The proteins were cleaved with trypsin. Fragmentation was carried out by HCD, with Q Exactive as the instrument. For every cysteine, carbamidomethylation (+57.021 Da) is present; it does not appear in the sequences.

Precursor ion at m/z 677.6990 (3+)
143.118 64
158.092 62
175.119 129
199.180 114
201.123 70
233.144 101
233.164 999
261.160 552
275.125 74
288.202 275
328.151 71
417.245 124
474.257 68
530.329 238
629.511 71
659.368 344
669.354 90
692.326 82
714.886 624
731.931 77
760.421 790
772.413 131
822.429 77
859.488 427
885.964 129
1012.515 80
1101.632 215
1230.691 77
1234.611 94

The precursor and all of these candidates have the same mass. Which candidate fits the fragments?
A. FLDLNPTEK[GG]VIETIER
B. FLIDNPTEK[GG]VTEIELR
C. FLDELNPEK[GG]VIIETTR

Result: B, FLIDNPTEK[GG]VTEIELR. Matched b and y ions: 9 for A, 11 for B and 3 for C.

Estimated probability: 0.99
Assignments:
y1-NH3+: 158.092
y1+: 175.119
int(VT): 201.123
a2+: 233.164
b2+: 261.160
y2+: 288.202
int(PTE): 328.151
y3+: 417.245
y4+: 530.329
y5+: 659.368
int(PTEK[GG]V): 669.354
y11++: 714.886
y6+: 760.421
y7+: 859.488
y14++: 885.964
y8+: 1101.632